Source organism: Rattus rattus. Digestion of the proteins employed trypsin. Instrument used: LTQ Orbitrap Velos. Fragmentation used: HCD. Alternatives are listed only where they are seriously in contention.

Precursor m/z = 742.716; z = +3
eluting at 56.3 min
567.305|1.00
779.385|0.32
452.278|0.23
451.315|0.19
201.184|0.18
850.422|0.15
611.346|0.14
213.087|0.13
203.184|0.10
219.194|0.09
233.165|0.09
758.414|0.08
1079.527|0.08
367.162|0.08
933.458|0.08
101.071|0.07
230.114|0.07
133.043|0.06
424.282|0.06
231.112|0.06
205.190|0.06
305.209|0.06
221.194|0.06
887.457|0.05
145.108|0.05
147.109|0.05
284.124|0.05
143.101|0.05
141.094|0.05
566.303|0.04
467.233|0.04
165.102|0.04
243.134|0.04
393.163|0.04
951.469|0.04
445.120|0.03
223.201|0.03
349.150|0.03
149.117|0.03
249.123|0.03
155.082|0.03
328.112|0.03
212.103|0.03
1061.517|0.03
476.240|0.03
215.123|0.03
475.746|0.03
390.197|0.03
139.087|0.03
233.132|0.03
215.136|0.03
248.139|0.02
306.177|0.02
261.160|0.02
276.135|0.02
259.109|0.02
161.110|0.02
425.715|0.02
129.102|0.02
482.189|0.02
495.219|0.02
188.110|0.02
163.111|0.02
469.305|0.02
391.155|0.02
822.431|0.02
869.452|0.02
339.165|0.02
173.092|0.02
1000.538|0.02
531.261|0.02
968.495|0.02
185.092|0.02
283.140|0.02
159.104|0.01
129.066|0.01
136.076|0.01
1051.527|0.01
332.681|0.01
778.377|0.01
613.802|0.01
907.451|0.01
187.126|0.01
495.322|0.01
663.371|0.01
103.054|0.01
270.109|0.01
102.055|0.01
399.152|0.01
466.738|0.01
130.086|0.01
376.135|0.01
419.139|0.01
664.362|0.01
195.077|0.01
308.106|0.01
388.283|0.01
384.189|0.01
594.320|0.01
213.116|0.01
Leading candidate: [iTRAQ8plex]-FDPDATQFIEFC[Carbamidomethyl]K[iTRAQ8plex]
Probability: 0.99
Not ruled out: none found
Modified residues: an iTRAQ 8-plex tag on the N-terminus, carbamidomethylation on C12 and an iTRAQ 8-plex tag on K13
Molecular formula: C88[13C]14H152N22[15N]2O29S
Monoisotopic mass: 2225.1288 Da
Share of listed intensity explained: 66%
Bonds covered: 12 of 12
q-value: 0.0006
Observed mass: 2225.126 Da
Residues the ladder does not order: none
Annotated peaks: 567.31 is b2, 779.39 is b4, 452.28 is b1, 451.32 is y1, 850.42 is b5, 611.35 is y2, 213.09 is DP internal, 233.17 is FI-CO internal, 758.41 is y3, 1079.53 is b7, 933.46 is b6-H2O, 101.07 is Imm-Q, 230.11 is TQ internal, 133.04 is Imm-C(cam), 424.28 is a1, 305.21 is tag ion, 887.46 is y4, 284.12 is PDA internal, 243.13 is IE internal, 951.47 is b6, 155.08 is AT-H2O internal, 328.11 is DPD internal, 212.10 is TQ-H2O internal, 1061.52 is b7-H2O, 390.20 is FIE internal, 215.14 is IE-CO internal, 248.14 is QF-CO internal, 306.18 is y2^2, 261.16 is FI internal, 276.14 is QF internal, 822.43 is a5, 869.45 is y4-H2O, 173.09 is AT internal, 1000.54 is y5, 185.09 is DP-CO internal, 1051.53 is a7, 102.06 is Imm-E, 399.15 is DPDA internal, 664.36 is b3, 308.11 is FC[Carbamidomethyl] internal, 594.32 is y2-NH3